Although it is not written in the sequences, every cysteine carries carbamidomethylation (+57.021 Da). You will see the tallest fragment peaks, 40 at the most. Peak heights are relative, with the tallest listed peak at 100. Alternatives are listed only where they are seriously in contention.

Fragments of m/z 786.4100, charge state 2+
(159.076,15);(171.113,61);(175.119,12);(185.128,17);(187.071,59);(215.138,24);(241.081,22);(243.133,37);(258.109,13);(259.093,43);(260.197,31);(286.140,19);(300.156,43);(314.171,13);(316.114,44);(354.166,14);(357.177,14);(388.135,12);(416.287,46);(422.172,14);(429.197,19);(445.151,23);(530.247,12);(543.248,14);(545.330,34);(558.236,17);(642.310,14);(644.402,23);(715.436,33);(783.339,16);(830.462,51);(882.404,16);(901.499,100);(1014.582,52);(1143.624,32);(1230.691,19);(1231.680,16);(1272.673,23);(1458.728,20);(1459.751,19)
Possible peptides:
- IGEEELADAVEGVLK - confident, 99%
Mods: none; Calculated mass: 1570.8090 Da; Precursor mass error: -2.3 ppm; Bond coverage: 12 of 14; Source protein: Glutamate-cysteine ligase (gshA, Q1LRU8)
What each peak is: 159.08 internal-GE-CO; 171.11 b2; 185.13 internal-LA; 187.07 internal-GE; 215.14 internal-EL-CO; 241.08 internal-EE-H2O; 243.13 internal-EL; 258.11 internal-ADA; 259.09 internal-EE; 260.20 y2; 286.14 internal-DAV; 300.16 b3; 314.17 internal-ELA; 316.11 internal-GEE; 357.18 internal-ADAV; 388.14 internal-EEE; 416.29 y4; 429.20 b4; 530.25 a5; 545.33 y5; 558.24 b5; 644.40 y6; 715.44 y7; 830.46 y8; 901.50 y9; 1014.58 y10; 1143.62 y11; 1272.67 y12; 1458.73 y14

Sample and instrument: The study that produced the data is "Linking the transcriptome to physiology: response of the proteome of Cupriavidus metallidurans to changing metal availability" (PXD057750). Sampled organism(s): Cupriavidus metallidurans CH34. Digestion: trypsin. Fragment spectra were generated by HCD and measured on Orbitrap Exploris 480.